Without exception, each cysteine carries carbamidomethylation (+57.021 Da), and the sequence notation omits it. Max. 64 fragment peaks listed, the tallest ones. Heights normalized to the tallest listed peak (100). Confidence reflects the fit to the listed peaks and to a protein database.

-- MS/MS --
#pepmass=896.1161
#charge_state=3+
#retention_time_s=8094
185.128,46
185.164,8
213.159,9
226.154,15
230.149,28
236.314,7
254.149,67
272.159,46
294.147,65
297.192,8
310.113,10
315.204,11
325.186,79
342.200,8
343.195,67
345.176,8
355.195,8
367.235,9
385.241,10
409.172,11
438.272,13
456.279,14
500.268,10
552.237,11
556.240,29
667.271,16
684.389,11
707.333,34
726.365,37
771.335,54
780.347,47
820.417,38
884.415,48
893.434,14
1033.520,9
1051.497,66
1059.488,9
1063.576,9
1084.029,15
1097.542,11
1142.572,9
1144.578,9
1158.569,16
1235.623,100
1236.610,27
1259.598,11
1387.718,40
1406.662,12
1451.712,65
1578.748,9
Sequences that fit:
1) ALSAILDIEHGDPKENVLGSAFDM[+15.9949]K (secure)
PTMs: oxidation on M24
Molecular formula: C117H188N30O40S
Precursor error: -2.1 ppm
Bonds covered: 13 of 24
Stretches of unproven order: A1-L2, I8-H10, G11-D12, P13-V17, G19-A21, M24-K25
Peak labels:
y2	294.147
y3	409.172
y4	556.240
y7	771.335
y8	884.415
y13	1451.712
y13^2	726.365
y19^2	1059.488
b2	185.128
b3	272.159
b4	343.195
b5	456.279
b7	684.389
b10	1063.576
b12	1235.623
y2-CH4SO	230.149
y3-CH4SO	345.176
y7-CH4SO	707.333
y8-CH4SO	820.417
y10-CH4SO	1033.520
y13-CH4SO	1387.718
b3-H2O	254.149
b4-H2O	325.186
b5-H2O	438.272
a4	315.204
int VL-CO	185.164
int VL	213.159
int PK	226.154
int HGD	310.113
int ILD	342.200
int PKE	355.195
int LSAI	385.241

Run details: The protease used was trypsin. Mass spectrometer: Q Exactive Plus.